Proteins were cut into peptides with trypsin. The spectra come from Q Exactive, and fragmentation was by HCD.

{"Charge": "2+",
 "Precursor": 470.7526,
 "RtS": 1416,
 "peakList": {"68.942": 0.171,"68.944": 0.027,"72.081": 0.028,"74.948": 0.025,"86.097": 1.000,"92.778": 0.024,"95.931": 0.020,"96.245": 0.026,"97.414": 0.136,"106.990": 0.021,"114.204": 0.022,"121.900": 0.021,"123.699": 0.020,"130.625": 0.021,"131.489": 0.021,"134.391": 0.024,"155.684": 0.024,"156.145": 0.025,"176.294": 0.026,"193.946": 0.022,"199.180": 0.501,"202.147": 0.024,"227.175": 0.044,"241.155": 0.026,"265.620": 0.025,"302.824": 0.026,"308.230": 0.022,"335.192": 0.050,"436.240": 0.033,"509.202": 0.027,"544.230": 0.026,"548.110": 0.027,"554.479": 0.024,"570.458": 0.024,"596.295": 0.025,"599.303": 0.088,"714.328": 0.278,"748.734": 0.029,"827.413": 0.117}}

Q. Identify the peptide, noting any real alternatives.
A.
1. LLDYTSTK	0.99

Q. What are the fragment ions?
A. 86.097: imm(L/I); 199.180: a2; 227.175: b2; 335.192: y3; 436.240: y4; 599.303: y5; 714.328: y6; 827.413: y7

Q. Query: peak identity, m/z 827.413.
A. At m/z 827.413 the ion is y7, which denotes the last 7 residues (LDYTSTK), charge 1+.

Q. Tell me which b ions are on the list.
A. b2.

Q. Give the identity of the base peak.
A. The ion at m/z 86.097 is imm(L/I), corresponding to the immonium ion of leucine or isoleucine.